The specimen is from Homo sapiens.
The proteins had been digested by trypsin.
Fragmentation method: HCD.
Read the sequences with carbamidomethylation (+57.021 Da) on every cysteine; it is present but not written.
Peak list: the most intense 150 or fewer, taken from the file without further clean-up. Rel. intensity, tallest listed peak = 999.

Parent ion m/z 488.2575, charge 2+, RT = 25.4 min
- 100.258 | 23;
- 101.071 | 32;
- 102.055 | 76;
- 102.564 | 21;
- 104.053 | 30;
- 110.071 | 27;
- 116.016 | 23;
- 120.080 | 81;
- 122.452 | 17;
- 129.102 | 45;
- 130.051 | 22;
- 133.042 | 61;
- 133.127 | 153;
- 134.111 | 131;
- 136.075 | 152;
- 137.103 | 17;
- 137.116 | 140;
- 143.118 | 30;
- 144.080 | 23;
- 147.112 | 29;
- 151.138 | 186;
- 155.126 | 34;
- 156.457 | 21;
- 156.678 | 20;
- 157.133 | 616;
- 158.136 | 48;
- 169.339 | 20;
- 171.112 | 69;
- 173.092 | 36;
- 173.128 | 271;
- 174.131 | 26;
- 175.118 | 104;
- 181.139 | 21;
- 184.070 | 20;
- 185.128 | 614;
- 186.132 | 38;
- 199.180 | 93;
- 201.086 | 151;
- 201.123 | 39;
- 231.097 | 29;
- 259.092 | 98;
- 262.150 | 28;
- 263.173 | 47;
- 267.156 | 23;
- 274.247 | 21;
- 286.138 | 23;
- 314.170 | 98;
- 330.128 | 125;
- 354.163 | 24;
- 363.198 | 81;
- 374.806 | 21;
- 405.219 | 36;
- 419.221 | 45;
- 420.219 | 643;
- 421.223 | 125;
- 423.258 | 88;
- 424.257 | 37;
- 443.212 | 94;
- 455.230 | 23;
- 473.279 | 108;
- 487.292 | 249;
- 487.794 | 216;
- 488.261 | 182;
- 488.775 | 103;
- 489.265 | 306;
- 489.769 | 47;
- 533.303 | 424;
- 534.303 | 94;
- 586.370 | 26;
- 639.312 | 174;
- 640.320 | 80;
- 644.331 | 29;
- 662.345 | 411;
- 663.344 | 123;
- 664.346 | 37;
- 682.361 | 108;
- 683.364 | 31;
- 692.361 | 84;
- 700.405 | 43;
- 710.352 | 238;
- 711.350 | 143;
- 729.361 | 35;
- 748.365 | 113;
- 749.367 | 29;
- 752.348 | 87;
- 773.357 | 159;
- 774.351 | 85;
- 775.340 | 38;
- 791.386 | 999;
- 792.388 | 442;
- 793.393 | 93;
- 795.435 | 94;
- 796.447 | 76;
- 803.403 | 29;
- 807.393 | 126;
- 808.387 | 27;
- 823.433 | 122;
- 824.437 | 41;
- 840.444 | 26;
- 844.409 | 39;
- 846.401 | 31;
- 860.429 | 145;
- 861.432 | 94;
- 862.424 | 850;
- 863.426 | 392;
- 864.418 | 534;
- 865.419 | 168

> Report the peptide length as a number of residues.
Residue count: 9.

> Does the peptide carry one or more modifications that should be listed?
No.

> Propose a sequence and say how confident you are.
IAEELGTSR
Est. probability: 0.99
Other possibilities: none close

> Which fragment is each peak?
Imm-E (102.055), internal LG-CO (143.118), a2 (157.133), a2+i (158.136), internal LG (171.112), internal AE-CO (173.092), y1 (175.118), b2 (185.128), b2+i (186.132), internal AE (201.086), internal EE-CO (231.097), internal EE (259.092), y2 (262.150), y5²⁺ (267.156), b3 (314.170), internal AEE (330.128), y3 (363.198), y4 (420.219), y4+i (421.223), b4 (443.212), parent²⁺ (488.261), y5 (533.303), y5+i (534.303), y6-H2O (644.331), y6 (662.345), y6+i (663.344), y6+2i (664.346), y7 (791.386), y7+i (792.388), y7+2i (793.393), y8-H2O (844.409), y8 (862.424), y8+i (863.426)

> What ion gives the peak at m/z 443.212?
The annotation at m/z 443.212 is b4, which stands for the first 4 residues (IAEE), charge 1+.

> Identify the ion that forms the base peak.
The ion at m/z 791.386 is y7, corresponding to the last 7 residues (EELGTSR), charge 1+.

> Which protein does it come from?
snRNA-activating protein complex subunit 4 (SNAPC4, Q5SXM2), residues 320 to 328.

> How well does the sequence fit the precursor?
Expected m/z 488.2589; deviation -2.9 ppm.